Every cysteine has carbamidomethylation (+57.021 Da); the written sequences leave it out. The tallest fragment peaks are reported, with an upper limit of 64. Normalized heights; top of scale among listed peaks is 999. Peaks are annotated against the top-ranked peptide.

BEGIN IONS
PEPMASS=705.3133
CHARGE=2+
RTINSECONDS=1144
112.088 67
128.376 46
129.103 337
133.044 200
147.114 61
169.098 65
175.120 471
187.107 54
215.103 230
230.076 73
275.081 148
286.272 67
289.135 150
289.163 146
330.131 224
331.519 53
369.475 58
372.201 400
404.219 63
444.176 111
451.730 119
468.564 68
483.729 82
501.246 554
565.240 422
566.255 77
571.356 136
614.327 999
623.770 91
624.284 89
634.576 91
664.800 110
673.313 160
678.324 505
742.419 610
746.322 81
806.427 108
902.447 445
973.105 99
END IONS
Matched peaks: 112.088 -> immonium R-NH3 | 133.044 -> immonium C(cam) | 175.120 -> y(1) | 187.107 -> a(2) | 215.103 -> b(2) | 289.163 -> y(2) | 330.131 -> b(3) | 372.201 -> y(3)-CH4SO | 444.176 -> b(4) | 451.730 -> y(7)-CH4SO++ | 483.729 -> y(7)++ | 501.246 -> y(4)-CH4SO | 565.240 -> y(4) | 614.327 -> y(5)-CH4SO | 673.313 -> prec-CH4SO++ | 678.324 -> y(5) | 742.419 -> y(6)-CH4SO | 806.427 -> y(6)
ID: VDDNCKLEM[Oxidation]NR - very strong
PTMs: oxidation on M9
Chemical formula: C54H92N18O22S2
Precursor error: +3.2 ppm
Bond coverage: 8 of 10
Source protein: Sec translocon accessory complex subunit YajC (HMPREF9195_00362, A0AA87NVK5)
Position in protein: 79-89
Order not fixed by the main ion series: V1-D2, E8-M9

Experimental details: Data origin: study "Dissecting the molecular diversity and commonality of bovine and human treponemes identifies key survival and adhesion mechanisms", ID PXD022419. Sample conditions: organism: Treponema sp. T19; material: cell pellet. For digestion, trypsin was used. Measurements were performed with Q Exactive as the instrument.